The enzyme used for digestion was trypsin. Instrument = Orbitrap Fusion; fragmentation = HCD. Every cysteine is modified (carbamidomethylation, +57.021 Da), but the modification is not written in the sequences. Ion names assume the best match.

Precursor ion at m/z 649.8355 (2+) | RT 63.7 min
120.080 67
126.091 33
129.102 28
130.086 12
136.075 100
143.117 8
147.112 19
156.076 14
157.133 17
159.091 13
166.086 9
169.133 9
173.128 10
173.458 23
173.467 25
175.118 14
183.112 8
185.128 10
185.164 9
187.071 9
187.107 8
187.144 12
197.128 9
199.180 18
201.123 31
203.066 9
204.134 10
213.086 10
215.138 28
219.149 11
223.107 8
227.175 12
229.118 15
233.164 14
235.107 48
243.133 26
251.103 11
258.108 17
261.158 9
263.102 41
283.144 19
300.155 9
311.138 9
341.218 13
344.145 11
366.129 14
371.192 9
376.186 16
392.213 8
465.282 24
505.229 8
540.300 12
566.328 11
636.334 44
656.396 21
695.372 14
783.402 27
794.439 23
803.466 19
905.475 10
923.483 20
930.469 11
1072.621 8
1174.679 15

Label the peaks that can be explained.
156.08 -> y_1, 465.28 -> y_4, 566.33 -> y_5, 695.37 -> y_6, 794.44 -> y_7, 923.48 -> y_8, 263.10 -> b_2, 376.19 -> b_3, 505.23 -> b_4, 905.48 -> y_8-H2O, 235.11 -> a_2, 120.08 -> immonium F

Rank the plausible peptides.
DFLEVETPVLH (99%)